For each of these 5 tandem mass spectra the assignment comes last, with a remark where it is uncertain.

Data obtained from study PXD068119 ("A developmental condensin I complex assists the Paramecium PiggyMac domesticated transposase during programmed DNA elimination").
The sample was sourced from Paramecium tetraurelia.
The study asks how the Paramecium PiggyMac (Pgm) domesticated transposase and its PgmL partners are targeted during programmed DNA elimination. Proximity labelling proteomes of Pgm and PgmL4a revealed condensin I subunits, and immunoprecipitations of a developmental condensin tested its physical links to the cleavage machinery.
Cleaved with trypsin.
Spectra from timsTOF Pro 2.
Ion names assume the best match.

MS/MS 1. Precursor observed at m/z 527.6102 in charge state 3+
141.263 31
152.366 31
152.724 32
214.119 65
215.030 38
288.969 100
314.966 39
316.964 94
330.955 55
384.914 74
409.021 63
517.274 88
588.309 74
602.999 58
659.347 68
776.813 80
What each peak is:
517.274	y(7)
588.309	y(8)
659.347	y(9)
214.119	b(3)
Proposed sequence: AAAAAAAAPAGGAAAGGAAGGK
Match confidence: tentative, 60%
Other possibilities: something unlisted (tentative, 40%)

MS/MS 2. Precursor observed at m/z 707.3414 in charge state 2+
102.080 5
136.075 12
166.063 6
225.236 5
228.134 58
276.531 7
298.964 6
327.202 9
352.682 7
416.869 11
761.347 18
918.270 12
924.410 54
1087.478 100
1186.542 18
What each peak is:
761.347	y(7)
924.410	y(8)
1087.478	y(9)
1186.542	y(10)
228.134	b(2)
327.202	b(3)
136.075	imm. Y
Proposed sequence: INVYYNE[Carbamidomethyl]ATGGR
Match confidence: speculative, 35%
Other possibilities: something unlisted (fair, 65%)

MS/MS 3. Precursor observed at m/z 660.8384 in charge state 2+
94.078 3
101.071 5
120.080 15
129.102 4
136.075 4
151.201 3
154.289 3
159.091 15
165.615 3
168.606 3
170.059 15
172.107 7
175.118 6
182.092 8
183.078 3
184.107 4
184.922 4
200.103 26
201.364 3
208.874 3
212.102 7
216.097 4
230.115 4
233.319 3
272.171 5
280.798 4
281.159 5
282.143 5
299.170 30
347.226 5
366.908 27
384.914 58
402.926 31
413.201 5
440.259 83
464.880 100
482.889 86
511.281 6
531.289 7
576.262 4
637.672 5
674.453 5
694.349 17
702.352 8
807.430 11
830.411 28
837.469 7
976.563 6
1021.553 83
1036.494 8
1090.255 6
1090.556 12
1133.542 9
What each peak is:
175.118	y(1)
272.171	y(2)
440.259	y(4)
702.352	y(6)
830.411	y(7)
1090.556	y(9)
230.115	b(2)
212.102	b(2)-H2O
101.071	a(1)
120.080	imm. F
Proposed sequence: QTFIQFDPAPR selected as M+1
Match confidence: good, 90%

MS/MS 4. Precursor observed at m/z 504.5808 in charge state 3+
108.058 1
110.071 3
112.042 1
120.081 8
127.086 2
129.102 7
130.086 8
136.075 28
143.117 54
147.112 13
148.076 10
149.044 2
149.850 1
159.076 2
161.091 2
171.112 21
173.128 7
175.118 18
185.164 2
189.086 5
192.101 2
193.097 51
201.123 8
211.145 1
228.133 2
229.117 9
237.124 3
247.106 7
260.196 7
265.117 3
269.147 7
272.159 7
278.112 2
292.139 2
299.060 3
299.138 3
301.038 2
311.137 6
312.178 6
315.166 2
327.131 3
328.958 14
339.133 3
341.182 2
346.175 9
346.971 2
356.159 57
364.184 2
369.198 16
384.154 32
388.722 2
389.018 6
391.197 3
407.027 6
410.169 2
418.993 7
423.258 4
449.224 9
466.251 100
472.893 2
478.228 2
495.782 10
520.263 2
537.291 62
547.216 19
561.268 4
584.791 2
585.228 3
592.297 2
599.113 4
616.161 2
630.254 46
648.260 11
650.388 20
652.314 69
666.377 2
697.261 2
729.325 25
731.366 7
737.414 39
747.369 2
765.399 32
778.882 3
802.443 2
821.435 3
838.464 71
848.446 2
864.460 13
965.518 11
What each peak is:
175.118	y(1)
312.178	y(2)
369.198	y(3)
466.251	y(4)
537.291	y(5)
269.147	y(5) 2+
652.314	y(6)
765.399	y(7)
864.460	y(8)
965.518	y(9)
384.154	b(2)
547.216	b(3)
648.260	b(4)
449.224	y(4)-NH3
520.263	y(5)-NH3
630.254	b(4)-H2O
729.325	b(5)-H2O
193.097	a(1)
356.159	a(2)
173.128	TV-CO internal
201.123	TV internal
229.117	ID internal
237.124	YT-CO internal
247.106	YT-H2O internal
265.117	YT internal
292.139	PGH internal
299.138	YY-CO internal
327.131	YY internal
346.175	YTV-H2O internal
364.184	YTV internal
110.071	imm. H
136.075	imm. Y
Proposed sequence: [Carbamidomethyl]-YYYTVIDAPGHR
Match confidence: fair, 75%
Other possibilities: something unlisted (speculative, 25%)

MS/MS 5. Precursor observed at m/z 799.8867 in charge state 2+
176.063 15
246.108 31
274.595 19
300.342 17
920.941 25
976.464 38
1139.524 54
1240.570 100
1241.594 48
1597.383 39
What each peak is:
976.464	y(8)
1139.524	y(9)
1240.570	y(10)
246.108	b(3)
Proposed sequence: SGTLTYEAVD[Carbamidomethyl]QTTR
Match confidence: speculative, 20%
Other possibilities: SGTLTYE[Carbamidomethyl]AVDQTTR (speculative, 15%); something unlisted (fair, 65%)
Too few site-determining ions to place the modification firmly.